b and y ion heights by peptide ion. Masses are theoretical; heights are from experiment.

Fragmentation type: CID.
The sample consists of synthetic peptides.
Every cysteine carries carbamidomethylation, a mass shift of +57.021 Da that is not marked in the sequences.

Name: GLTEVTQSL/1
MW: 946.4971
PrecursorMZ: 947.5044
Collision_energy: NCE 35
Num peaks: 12
272.160 1 b3
347.193 2 y3
401.203 4 b4
448.240 16 y4
500.271 35 b5
547.309 9 y5
601.319 32 b6
676.351 10 y6
729.378 75 b7
777.399 10 y7
816.410 100 b8
890.483 1 y8

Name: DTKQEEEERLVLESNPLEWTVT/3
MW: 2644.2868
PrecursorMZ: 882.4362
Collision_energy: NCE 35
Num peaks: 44
301.643 1 b5^2
320.182 1 y3
345.177 1 b3
366.164 1 b6^2
473.235 1 b4
495.207 1 b8^2
506.261 6 y4
573.257 2 b9^2
602.278 1 b5
629.799 6 b10^2
635.304 2 y5
679.333 36 b11^2
731.321 2 b6
735.875 31 b12^2
748.388 1 y6
800.397 38 b13^2
843.913 18 b14^2
845.440 14 y7
860.363 3 b7
893.473 1 y15^2
900.934 31 b15^2
949.461 2 b16^2
957.994 1 y16^2
959.483 4 y8
989.406 1 b8
1006.003 24 b17^2
1046.515 6 y9
1070.524 100 b18^2
1145.507 1 b9
1151.066 2 y19^2
1163.563 61 b19^2
1175.558 8 y10
1214.087 50 b20^2
1215.113 13 y20^2
1258.591 1 b10
1263.622 16 b21^2
1288.642 11 y11
1357.659 1 b11
1387.710 1 y12
1470.743 1 b12
1500.794 1 y13
1599.786 1 b13
1686.818 1 b14
1800.861 1 b15

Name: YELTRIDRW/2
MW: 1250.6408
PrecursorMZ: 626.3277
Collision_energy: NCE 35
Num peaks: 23
205.097 4 y1
293.113 17 b2
295.158 1 y4^2
332.177 1 b5^2
361.198 70 y2
373.209 2 y5^2
388.719 1 b6^2
406.197 3 b3
423.733 2 y6^2
446.232 1 b7^2
476.225 7 y3
480.275 75 y7^2
507.245 4 b4
524.283 39 b8^2
544.796 3 y8^2
589.309 14 y4
663.346 8 b5
745.410 1 y5
776.430 3 b6
846.458 1 y6
891.457 100 b7
959.542 1 y7
1047.558 2 b8

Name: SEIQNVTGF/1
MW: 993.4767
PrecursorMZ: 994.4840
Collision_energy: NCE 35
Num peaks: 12
324.155 3 y3
330.166 3 b3
423.224 1 y4
458.225 3 b4
537.267 11 y5
572.267 9 b5
665.325 11 y6
671.336 100 b6
772.384 50 b7
778.409 12 y7
829.405 33 b8
907.452 1 y8